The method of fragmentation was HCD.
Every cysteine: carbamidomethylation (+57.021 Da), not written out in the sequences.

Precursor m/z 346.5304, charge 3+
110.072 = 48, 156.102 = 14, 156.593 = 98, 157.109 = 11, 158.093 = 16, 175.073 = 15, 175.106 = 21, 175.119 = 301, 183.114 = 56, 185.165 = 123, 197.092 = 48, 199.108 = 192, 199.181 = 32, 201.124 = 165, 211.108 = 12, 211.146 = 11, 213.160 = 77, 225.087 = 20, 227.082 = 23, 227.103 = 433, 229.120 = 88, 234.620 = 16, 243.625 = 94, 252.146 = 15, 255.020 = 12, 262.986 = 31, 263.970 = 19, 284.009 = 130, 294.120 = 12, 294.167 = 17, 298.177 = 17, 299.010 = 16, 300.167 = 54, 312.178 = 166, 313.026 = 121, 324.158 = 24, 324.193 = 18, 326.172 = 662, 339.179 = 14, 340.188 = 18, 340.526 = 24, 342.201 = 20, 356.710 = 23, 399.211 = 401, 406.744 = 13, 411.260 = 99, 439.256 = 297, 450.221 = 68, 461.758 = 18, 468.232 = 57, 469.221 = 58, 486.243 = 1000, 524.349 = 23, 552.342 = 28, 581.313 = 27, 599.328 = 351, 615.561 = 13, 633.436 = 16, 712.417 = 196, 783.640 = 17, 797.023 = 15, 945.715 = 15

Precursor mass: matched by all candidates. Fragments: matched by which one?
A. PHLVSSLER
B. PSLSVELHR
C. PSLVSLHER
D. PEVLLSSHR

D.

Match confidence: 0.99
Interpreted peaks:
110.07  Imm-H
156.59  y2++
157.11  y1-H2O+
158.09  y1-NH3+
175.07  internal SS
175.12  y1+
183.11  internal LS-H2O
185.17  internal VL-CO
199.11  a2+
201.12  internal LS
211.11  internal EV-H2O
213.16  internal VL
227.10  b2+
229.12  internal EV
234.62  y4-H2O++
243.63  y4++
294.17  y2-H2O+
298.18  a3+
300.17  y5++
312.18  y2+
324.19  internal EVL-H2O
326.17  b3+
340.53  prec-H2O+++
342.20  internal EVL
356.71  y6++
399.21  y3+
411.26  a4+
439.26  b4+
461.76  y8-H2O++
468.23  y4-H2O+
469.22  y4-NH3+
486.24  y4+
524.35  a5+
552.34  b5+
581.31  y5-H2O+
599.33  y5+
712.42  y6+